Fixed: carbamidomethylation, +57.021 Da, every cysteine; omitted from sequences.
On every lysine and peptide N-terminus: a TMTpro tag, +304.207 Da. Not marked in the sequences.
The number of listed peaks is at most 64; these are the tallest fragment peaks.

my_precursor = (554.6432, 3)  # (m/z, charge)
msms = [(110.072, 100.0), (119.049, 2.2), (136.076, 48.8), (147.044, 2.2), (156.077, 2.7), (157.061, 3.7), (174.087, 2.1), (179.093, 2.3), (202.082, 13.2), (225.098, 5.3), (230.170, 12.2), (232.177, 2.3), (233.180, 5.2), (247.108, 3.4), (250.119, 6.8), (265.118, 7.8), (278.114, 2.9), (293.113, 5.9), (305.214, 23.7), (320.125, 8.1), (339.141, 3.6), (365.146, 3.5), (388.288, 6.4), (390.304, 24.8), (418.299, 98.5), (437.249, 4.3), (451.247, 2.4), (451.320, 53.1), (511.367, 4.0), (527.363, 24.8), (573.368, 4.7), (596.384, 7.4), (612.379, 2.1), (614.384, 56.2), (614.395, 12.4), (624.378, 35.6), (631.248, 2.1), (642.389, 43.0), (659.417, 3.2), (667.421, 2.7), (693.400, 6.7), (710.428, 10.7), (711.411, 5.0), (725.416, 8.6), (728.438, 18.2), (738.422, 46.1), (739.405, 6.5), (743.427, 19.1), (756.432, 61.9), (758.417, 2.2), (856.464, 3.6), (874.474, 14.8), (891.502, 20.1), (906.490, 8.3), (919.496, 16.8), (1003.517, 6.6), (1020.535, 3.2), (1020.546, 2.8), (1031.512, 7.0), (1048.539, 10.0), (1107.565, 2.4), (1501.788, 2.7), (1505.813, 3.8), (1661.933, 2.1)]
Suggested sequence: IHSNYEYK (firm, 99%)
Molecular formula: C64[13C]14H118N14[15N]4O21; Monoisotopic mass: 1660.9070 Da; Matched intensity: 85%; Source protein: Nebulette isoform X1 (NEBL, A0A9F2NVJ8); Species: Python bivittatus; Order not fixed by the main ion series: none
Ion assignments:
451.320	y1
614.384	y2
743.427	y3
906.490	y4
1020.535	y5
1107.565	y6
418.299	b1
642.389	b3
756.432	b4
919.496	b5
1048.539	b6
725.416	y3-H2O
624.378	b3-H2O
738.422	b4-H2O
739.405	b4-NH3
451.247	b5-H2O++
1031.512	b6-NH3
390.304	a1
527.363	a2
614.395	a3
728.438	a4
891.502	a5
1020.546	a6
174.087	int. SN-CO
202.082	int. SN
225.098	int. HS
250.119	int. NY-CO
265.118	int. YE-CO
278.114	int. NY
293.113	int. YE
339.141	int. HSN
365.146	int. SNY
110.072	imm. H
136.076	imm. Y
305.214	whole tag

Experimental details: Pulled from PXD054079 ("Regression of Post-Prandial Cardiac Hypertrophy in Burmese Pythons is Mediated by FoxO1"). The sample is from Python bivittatus. Conditions of this sample: material: heart ventricle tissue; mixed: pooled feeding timepoints (TMT multiplex). The peptides come from proteins digested with trypsin. Instrument: Q Exactive HF-X. Where isotope peaks gave a fragment's charge, it was converted to its singly charged m/z.